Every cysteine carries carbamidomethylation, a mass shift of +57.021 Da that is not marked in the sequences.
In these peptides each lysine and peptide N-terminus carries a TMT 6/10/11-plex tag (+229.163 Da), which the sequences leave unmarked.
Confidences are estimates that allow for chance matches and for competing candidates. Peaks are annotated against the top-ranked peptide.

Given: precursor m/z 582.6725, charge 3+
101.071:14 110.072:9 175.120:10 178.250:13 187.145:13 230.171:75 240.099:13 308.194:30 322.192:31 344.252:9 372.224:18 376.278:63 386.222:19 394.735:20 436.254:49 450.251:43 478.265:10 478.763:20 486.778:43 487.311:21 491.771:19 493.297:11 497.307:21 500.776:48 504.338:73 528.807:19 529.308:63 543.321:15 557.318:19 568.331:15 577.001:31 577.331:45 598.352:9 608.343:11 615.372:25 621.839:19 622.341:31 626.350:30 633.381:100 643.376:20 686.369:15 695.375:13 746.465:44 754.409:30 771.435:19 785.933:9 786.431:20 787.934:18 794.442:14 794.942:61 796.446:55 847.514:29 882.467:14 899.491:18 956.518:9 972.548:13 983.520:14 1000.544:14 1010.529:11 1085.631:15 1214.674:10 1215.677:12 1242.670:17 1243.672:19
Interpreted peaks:
- 101.071: imm(Q)
- 230.171: cleaved tag
- 322.192: b3++
- 376.278: y1
- 386.222: b4++
- 450.251: b5++
- 487.311: y2-NH3
- 491.771: b6-H2O++
- 497.307: b2-NH3
- 500.776: b6++
- 504.338: y2
- 557.318: b7++
- 577.001: parent-NH3+++
- 577.331: parent-NH3+++ iso1
- 615.372: y3-H2O
- 621.839: b8++
- 626.350: b3-NH3
- 633.381: y3
- 643.376: b3
- 746.465: y4
- 754.409: b4-NH3
- 771.435: b4
- 847.514: y5
- 882.467: b5-NH3
- 899.491: b5
- 972.548: a6
- 983.520: b6-NH3
- 1000.544: b6
- 1085.631: y7-H2O
- 1214.674: y8-H2O
- 1215.677: y8-H2O iso1
- 1242.670: b8
- 1243.672: b8 iso1
Assignment: RQEQQTLEQK 0.99
Elemental formula: C68[13C]8H130N20[15N]2O24 | Theoretical neutral mass: 1744.9837 Da | Share of listed intensity explained: 60% | Protein: Chromosome partition protein Smc (smc, Q24U48) | Location: 925-934 | Neutral mass: 1744.996 Da | Order not shown by the fragments: R1-E3

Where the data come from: Species: Desulfitobacterium hafniense DCB-2. Peptides were generated by digestion with trypsin. Instrument: Orbitrap Fusion Lumos; fragmentation: HCD.